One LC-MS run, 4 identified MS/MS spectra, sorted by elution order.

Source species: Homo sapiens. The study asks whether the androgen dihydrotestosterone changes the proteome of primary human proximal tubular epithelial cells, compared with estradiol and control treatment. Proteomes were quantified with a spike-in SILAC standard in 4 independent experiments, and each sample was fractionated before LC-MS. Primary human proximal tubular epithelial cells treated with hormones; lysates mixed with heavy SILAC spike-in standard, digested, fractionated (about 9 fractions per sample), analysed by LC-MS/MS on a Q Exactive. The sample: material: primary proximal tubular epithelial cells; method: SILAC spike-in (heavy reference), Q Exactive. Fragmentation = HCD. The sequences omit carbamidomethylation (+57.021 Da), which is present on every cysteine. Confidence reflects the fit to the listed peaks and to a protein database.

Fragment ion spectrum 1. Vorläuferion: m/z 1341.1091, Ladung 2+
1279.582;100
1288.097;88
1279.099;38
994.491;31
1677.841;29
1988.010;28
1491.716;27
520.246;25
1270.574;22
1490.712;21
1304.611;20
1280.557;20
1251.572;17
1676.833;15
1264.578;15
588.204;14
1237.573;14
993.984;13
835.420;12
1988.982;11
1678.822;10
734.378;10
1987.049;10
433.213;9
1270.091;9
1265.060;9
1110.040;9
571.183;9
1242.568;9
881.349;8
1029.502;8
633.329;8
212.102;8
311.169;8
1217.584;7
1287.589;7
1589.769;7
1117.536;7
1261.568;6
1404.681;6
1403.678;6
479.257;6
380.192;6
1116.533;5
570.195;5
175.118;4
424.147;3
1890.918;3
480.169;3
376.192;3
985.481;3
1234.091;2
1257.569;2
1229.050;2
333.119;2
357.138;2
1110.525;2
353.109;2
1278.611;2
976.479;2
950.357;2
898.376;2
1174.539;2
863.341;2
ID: [Carbamyl]-M[Oxidation]SGECAPNVSVSVSTSHTTISGGGSRG, 90%
Identified fragments:
y4+: 376.192
y5+: 433.213
y21-NH3++: 985.481
y21++: 993.984
y11+: 1029.502
y12+: 1116.533
y12+ isotope: 1117.536
y13+: 1217.584
y14-NH3+: 1287.589
y14+: 1304.611
y15+: 1403.678
y15+ isotope: 1404.681
y16+: 1490.712
y16+ isotope: 1491.716
y17+: 1589.769

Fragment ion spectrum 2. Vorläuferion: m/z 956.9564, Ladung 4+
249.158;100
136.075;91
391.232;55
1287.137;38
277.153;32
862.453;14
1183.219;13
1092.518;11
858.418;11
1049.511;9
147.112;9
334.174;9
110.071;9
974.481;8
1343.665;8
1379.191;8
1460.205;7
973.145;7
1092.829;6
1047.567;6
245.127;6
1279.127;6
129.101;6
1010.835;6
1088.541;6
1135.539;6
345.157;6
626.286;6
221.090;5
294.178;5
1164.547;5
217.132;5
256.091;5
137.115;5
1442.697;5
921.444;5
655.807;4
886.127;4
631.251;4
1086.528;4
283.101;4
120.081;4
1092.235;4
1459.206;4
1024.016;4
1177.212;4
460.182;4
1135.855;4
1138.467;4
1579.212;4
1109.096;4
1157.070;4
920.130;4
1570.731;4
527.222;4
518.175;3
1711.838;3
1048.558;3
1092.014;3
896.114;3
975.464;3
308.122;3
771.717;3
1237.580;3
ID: IYGSEEDLCALPYHEVYTIQGNSHGKPCTIPFK with an M+1 precursor, 90%
Identified fragments:
imm H: 110.071
imm F: 120.081
y1-H2O+: 129.101
imm Y: 136.075
y1+: 147.112
internal PF-CO: 217.132
internal YG: 221.090
internal PF: 245.127
a2+: 249.158
b2+: 277.153
y2+: 294.178
internal YGS: 308.122
b3+: 334.174
internal LCA: 345.157
y3+: 391.232
internal DLCA: 460.182
internal PYHE: 527.222
internal PYHEV: 626.286
y20+++: 771.717
y22+++: 858.418
y7+: 862.453
y23+++: 896.114
y25+++: 973.145
y17++: 974.481
y26+++: 1010.835
y18++: 1024.016
y9+: 1047.567
y19++: 1088.541
b10+: 1138.467
y20++: 1157.070
y31+++: 1183.219
y32+++: 1237.580
y22++: 1287.137
y23++: 1343.665
y24++: 1379.191
y13+: 1442.697
y25++: 1459.206

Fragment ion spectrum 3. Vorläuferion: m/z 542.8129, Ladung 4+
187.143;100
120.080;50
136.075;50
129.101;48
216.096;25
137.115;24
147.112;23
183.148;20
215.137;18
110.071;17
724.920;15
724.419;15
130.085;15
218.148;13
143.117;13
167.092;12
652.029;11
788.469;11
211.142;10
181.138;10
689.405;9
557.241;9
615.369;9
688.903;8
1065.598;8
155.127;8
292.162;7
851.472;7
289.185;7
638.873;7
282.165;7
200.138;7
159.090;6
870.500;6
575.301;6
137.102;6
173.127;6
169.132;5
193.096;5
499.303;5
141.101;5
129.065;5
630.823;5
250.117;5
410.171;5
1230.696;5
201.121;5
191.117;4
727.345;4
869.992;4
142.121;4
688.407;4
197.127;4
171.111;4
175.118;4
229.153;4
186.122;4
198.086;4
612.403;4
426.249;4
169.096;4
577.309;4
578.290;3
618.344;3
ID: TLTNYKAFSQFVRPLIAAK, 99%
Identified fragments:
imm F: 120.080
y1-H2O+: 129.101
y1-NH3+: 130.085
imm Y: 136.075
y1+: 147.112
internal PL-CO: 183.148
a2+: 187.143
b2-H2O+: 197.127
internal TN-H2O: 198.086
y2-H2O+: 200.138
y2-NH3+: 201.121
internal PL: 211.142
b2+: 215.137
internal TN: 216.096
y2+: 218.148
y3+: 289.185
internal YK: 292.162
y6+: 612.403
y11++: 615.369
y16+++: 618.344
y17+++: 652.029
y12++: 688.903
y12++ isotope: 689.405
y13++: 724.419
y13++ isotope: 724.920
y14++: 788.469
y15++: 869.992
y15++ isotope: 870.500

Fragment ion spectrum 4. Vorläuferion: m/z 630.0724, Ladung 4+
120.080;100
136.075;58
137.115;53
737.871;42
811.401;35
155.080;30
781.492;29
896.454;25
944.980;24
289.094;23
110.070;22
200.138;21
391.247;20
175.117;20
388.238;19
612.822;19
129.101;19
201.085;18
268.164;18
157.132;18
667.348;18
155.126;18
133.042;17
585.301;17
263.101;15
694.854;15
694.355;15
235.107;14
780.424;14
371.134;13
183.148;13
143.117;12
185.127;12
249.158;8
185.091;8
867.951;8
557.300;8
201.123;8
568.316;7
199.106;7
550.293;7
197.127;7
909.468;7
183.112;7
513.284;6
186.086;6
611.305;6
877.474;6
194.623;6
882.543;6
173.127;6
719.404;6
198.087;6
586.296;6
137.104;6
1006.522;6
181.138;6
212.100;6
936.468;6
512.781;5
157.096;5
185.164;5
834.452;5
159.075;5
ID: QVCQLPGLFSYAQ[Deamidated]HIASIDGRR, 90%
Identified fragments:
imm H: 110.070
imm F: 120.080
imm C(cam): 133.042
imm Y: 136.075
internal PG: 155.080
internal IA-CO: 157.132
internal AS: 159.075
internal SI-CO: 173.127
y1+: 175.117
internal SI-H2O: 183.112
internal IA: 185.127
y3++: 194.623
a2+: 200.138
internal AQ[Deamidated]: 201.085
internal SI: 201.123
internal FS: 235.107
internal LPG: 268.164
internal CQ: 289.094
b3-NH3+: 371.134
y3+: 388.238
y9++: 512.781
y9++ isotope: 513.284
y11++: 612.822
y12++: 694.355
y12++ isotope: 694.854
y13++: 737.871
y14++: 811.401
y15++: 867.951
b8+: 896.454
y17-NH3++: 936.468
y17++: 944.980